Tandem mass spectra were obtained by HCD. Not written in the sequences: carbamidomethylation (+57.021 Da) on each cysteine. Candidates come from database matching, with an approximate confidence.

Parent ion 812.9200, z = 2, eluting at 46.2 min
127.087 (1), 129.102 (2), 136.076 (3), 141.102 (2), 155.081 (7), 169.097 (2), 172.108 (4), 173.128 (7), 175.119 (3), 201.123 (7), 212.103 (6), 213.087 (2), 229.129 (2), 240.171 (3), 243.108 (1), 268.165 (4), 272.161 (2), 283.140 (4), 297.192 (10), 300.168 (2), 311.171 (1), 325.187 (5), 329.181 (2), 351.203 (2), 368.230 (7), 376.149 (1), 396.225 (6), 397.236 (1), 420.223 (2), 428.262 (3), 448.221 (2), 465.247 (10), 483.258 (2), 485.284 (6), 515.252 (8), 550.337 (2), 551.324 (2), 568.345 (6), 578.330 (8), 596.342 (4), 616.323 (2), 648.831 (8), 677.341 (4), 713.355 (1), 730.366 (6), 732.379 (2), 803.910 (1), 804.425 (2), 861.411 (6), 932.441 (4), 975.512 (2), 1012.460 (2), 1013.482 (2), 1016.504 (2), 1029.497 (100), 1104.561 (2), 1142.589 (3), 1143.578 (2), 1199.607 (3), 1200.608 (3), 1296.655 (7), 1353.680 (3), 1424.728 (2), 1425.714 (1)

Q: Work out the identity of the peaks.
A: int. GP-CO = 127.087, int. PA-CO = 141.102, int. GP = 155.081, int. PA = 169.097, a2 = 173.128, y1 = 175.119, b2 = 201.123, int. GPG = 212.103, int. PGL = 268.165, b3 = 272.161, int. AGPG = 283.140, b4-H2O = 311.171, int. GPGL = 325.187, b4 = 329.181, y4 = 428.262, b6-H2O = 465.247, b6 = 483.258, y5 = 485.284, y10++ = 515.252, a7 = 568.345, b7-H2O = 578.330, b7 = 596.342, y6 = 616.323, y13++ = 648.831, y14++ = 677.341, y7 = 730.366, prec-H2O++ = 803.910, y8 = 861.411, y9 = 932.441, y10 = 1029.497, y11 = 1142.589, y12 = 1199.607, y12 isotope = 1200.608, y13 = 1296.655, y14 = 1353.680

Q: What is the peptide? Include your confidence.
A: SLAGPGLPAMNMGPGVR [high]

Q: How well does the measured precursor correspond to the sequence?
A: With a calculated m/z of 812.9185, the error comes to +1.8 ppm.

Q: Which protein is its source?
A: Single-stranded DNA-binding protein 4 (SSBP4, Q9BWG4), residues 224 to 240.

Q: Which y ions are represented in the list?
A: y1, y4, y5, y6, y7, y8, y9, y10, y11, y12, y13 and y14.

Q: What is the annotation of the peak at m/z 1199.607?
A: That's y12 at m/z 1199.607, in other words the last 12 residues (GLPAMNMGPGVR), charge 1+.